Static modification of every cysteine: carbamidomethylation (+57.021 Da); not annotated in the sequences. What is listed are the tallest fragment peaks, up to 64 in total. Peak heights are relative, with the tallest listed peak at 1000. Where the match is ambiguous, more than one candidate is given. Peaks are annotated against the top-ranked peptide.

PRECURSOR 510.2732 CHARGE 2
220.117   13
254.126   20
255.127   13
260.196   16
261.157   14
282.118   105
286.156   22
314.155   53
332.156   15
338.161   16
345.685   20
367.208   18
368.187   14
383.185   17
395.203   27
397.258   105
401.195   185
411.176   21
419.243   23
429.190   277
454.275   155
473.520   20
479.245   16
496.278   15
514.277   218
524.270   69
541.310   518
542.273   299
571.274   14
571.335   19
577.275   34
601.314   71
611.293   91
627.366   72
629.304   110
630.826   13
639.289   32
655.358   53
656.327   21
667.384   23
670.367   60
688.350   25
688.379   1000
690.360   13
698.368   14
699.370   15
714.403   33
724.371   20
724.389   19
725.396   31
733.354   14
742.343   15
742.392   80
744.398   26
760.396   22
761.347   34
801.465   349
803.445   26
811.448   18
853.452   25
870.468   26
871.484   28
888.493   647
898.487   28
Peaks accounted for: 260.196 = y2, 397.258 = y3, 454.275 = y4, 541.310 = y5, 688.379 = y6, 801.465 = y7, 888.493 = y8, 670.367 = y6-H2O, 314.155 = b3-H2O, 742.343 = b7-H2O, 282.118 = internal-SGH, 395.203 = internal-SGHI, 429.190 = internal-FSGH
Best hit: MSIFSGHIK
Reliability: firm, 99%
Molecular formula: C46H74N12O12S
Error: +4.8 ppm
Backbone bonds with an ion: 7 of 8
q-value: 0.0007

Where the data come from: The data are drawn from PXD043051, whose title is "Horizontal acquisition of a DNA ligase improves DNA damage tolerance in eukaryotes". Sampled organism(s): Adineta vaga. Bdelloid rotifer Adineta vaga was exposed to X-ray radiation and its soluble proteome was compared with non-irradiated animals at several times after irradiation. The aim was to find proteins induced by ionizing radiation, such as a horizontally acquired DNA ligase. Digestion was done with trypsin. Instrument used: timsTOF Pro.